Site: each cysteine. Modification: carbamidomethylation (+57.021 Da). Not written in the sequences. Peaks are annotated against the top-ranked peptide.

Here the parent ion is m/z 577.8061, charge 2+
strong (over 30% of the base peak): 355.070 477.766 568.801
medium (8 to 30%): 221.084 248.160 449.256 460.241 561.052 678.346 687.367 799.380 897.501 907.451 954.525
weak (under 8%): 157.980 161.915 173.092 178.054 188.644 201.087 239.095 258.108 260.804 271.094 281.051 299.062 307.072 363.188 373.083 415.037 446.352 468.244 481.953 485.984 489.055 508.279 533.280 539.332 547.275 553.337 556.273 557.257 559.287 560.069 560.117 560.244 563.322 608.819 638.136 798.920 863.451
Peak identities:
* 248.160 = y2
* 363.188 = y3
* 460.241 = y4
* 687.367 = y6
* 897.501 = y8
* 449.256 = y8++
* 954.525 = y9
* 477.766 = y9++
* 201.087 = b2
* 258.108 = b3
* 468.244 = b5
* 907.451 = b9
* 556.273 = y5-H2O
* 557.257 = y5-NH3
* 533.280 = y10-H2O++
* 563.322 = b6-H2O
* 678.346 = b7-NH3
* 173.092 = a2
* 568.801 = prec-H2O++
First choice: AEGPILNPDTK, confident, 99%
Modifications: none; Elemental formula: C50H83N13O18; Calculated monoisotopic mass: 1153.5979 Da; Precursor mass error: -0.2 ppm; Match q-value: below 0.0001; Neutral mass: 1153.598 Da

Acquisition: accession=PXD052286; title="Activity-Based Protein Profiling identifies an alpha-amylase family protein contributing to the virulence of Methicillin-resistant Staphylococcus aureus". The origin of the sample is Staphylococcus aureus. Conditions of this sample: strain: USA300 JE2; material: cells; medium: tryptic soy agar with 100 mM MgCl2; time: 24 h growth; extract: streptavidin enrichment of probe-labelled proteins. Protease: trypsin. Instrument = LTQ Orbitrap; fragmentation = CID.